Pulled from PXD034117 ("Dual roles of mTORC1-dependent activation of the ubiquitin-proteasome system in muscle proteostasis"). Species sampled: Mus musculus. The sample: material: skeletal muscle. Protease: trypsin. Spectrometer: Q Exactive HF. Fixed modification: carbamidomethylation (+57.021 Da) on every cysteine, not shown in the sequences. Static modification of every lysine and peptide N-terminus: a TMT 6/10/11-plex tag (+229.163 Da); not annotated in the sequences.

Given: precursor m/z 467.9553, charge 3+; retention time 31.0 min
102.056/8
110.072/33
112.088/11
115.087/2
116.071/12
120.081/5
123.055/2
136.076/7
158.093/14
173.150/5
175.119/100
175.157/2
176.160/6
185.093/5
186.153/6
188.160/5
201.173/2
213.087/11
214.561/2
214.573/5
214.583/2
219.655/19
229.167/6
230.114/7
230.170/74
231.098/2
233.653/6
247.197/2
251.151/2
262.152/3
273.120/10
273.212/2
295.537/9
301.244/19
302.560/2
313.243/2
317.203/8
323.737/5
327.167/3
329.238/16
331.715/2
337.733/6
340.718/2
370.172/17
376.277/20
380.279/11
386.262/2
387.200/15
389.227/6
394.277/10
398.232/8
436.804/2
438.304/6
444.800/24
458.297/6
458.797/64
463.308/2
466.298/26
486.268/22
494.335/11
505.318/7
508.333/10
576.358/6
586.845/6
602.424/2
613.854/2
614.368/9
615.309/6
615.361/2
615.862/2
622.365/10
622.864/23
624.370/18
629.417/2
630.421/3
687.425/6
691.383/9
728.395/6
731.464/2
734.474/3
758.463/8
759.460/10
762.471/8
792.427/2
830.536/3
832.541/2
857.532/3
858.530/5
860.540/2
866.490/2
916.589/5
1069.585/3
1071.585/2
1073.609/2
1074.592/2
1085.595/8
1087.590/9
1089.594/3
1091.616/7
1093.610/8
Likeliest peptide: SKLEVPDR
Assignment confidence: very high
PTMs: only the fixed ones
Molecular formula: C56[13C]8H110N14[15N]2O18
Calculated monoisotopic mass: 1400.8393 Da
Bond coverage: 6 of 7
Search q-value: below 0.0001
Order not fixed by the main ion series: P6-D7
Fragment assignments: 175.119: y1, 387.200: y3, 486.268: y4, 615.309: y5, 728.395: y6, 317.203: b1, 337.733: b2(2+), 394.277: b3(2+), 916.589: b4, 458.797: b4(2+), 508.333: b5(2+), 614.368: b7(2+), 158.093: y1-NH3, 273.120: y2-NH3, 370.172: y3-NH3, 102.056: imm. E, 112.088: imm. R-NH3, 230.170: cleaved tag